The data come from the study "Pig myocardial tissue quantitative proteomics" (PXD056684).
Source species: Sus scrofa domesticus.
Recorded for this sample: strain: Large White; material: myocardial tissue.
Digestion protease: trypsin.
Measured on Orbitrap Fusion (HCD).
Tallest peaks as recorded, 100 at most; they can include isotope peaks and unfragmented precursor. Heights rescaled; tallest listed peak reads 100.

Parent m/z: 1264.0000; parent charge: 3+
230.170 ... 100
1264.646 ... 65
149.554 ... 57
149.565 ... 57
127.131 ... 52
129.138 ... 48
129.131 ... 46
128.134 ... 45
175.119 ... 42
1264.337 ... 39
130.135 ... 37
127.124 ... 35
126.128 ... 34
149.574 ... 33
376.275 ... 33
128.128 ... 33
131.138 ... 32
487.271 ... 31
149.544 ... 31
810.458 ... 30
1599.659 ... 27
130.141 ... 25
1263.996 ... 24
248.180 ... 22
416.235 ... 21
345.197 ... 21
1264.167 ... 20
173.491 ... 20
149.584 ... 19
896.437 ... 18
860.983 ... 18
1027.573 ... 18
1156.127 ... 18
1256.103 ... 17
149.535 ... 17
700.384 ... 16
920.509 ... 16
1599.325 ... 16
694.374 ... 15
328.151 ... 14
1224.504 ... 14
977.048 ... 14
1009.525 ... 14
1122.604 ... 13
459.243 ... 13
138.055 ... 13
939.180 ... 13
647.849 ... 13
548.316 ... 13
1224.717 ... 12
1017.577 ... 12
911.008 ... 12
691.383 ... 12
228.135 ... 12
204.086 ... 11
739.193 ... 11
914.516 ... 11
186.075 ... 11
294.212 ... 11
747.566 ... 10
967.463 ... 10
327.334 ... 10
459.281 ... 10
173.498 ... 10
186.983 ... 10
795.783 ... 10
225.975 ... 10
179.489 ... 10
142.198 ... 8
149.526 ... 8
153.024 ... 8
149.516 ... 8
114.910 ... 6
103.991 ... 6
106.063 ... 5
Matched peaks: y1 +K[+229.1629] at 376.275 | y4 +AC[+57.0215]S at 694.374 | y6 +SD at 896.437 | y7 +L at 1009.525 | y8 +L at 1122.604 | b1 +[+229.1629]-D at 345.197 | b2 +A at 416.235 | b3 +A at 487.271 | b13++ at 920.509 | b14++ +I at 977.048 | b15++ +T at 1027.573 | b17++ +QE at 1156.127 | a3 at 459.281 | prec+++ at 1263.996 | cleaved tag at 230.170 | reporter at 126.128 | reporter at 127.124 | reporter at 127.131 | reporter at 128.128 | reporter at 128.134 | reporter at 129.131 | reporter at 129.138 | reporter at 130.135 | reporter at 130.141 | reporter at 131.138 | prec+++ M+1 at 1264.337
Peptide call: [+229.1629]-DAAPVLEGLK[+229.1629]EEEITQEEIDLLSDAC[+57.0215]SK[+229.1629] (very likely, 90%)
PTMs: a TMT 6/10/11-plex tag on the N-terminus, a TMT 6/10/11-plex tag on K10, carbamidomethylation on C26 and a TMT 6/10/11-plex tag on K28 | Bond coverage: 12 of 27 | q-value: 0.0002 | Residues the ladder does not order: P4-E13, Q16-E17, E18-D20, S23-D24, A25-S27